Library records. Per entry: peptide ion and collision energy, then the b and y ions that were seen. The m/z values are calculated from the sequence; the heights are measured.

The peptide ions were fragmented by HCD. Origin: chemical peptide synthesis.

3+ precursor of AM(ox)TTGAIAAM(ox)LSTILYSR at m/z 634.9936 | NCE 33
peak(175.119, 32) <y1>
peak(219.080, 26) <b2>
peak(262.151, 12) <y2>
peak(425.214, 20) <y3>
peak(538.298, 59) <y4>
peak(651.382, 29) <y5>
peak(662.318, 18) <b7>
peak(733.355, 16) <b8>
peak(752.430, 46) <y6>
peak(839.462, 100) <y7>
peak(952.546, 53) <y8>

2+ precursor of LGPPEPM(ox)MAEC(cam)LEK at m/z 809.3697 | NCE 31
peak(147.113, 20) <y1>
peak(171.113, 10) <b2>
peak(268.166, 12) <b3>
peak(276.155, 17) <y2>
peak(365.218, 6) <b4>
peak(389.239, 5) <y3>
peak(494.261, 11) <b5>
peak(549.270, 1) <y4>
peak(562.743, 1) <y9 2+>
peak(675.791, 1) <y11 2+>
peak(678.313, 4) <y5>
peak(749.350, 52) <y6>
peak(752.828, 100) <y13 2+>
peak(869.390, 2) <b8>
peak(940.427, 1) <b9>
peak(1027.426, 1) <y8>
peak(1069.469, 2) <b10>
peak(1124.479, 2) <y9>
peak(1504.648, 1) <y13>

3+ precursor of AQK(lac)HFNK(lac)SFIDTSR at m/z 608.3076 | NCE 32
peak(175.119, 55) <y1>
peak(200.103, 11) <b2>
peak(262.151, 9) <y2>
peak(296.158, 10) <y5 2+>
peak(363.199, 59) <y3>
peak(399.698, 1) <b6 2+>
peak(400.219, 17) <b3>
peak(478.226, 98) <y4>
peak(499.756, 12) <b7 2+>
peak(537.278, 13) <b4>
peak(570.288, 2) <y9 2+>
peak(591.310, 100) <y5>
peak(616.807, 2) <b9 2+>
peak(684.346, 6) <b5>
peak(712.352, 16) <y11 2+>
peak(738.378, 55) <y6>
peak(781.386, 1) <b12 2+>
peak(798.389, 11) <b6>
peak(812.410, 12) <y12 2+>
peak(825.410, 57) <y7>
peak(876.439, 8) <y13 2+>
peak(998.505, 4) <b7>
peak(1025.526, 7) <y8>
peak(1085.537, 2) <b8>
peak(1232.606, 1) <b9>
peak(1286.638, 1) <y10>
peak(1423.696, 1) <y11>